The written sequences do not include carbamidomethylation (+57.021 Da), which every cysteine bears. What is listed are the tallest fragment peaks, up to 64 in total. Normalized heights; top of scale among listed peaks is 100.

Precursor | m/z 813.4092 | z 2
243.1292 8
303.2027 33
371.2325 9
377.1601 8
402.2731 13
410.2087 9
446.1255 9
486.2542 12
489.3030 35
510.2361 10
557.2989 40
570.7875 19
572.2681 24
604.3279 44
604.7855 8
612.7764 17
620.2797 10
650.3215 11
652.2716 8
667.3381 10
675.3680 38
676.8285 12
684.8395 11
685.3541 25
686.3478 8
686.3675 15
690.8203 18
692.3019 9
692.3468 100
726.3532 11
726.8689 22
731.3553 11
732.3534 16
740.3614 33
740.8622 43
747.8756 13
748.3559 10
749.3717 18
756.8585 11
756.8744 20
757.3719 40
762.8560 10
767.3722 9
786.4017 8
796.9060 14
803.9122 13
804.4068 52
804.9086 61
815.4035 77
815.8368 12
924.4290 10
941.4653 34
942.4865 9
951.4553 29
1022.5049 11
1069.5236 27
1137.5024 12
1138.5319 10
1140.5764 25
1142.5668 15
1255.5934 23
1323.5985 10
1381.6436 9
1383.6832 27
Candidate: unassigned

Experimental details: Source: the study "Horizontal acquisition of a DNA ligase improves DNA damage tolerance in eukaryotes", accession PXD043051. The sample derives from Adineta vaga. Sample conditions: material: whole animal soluble protein extract. Proteolytic enzyme: trypsin. The mass spectrometer used for acquisition was timsTOF Pro.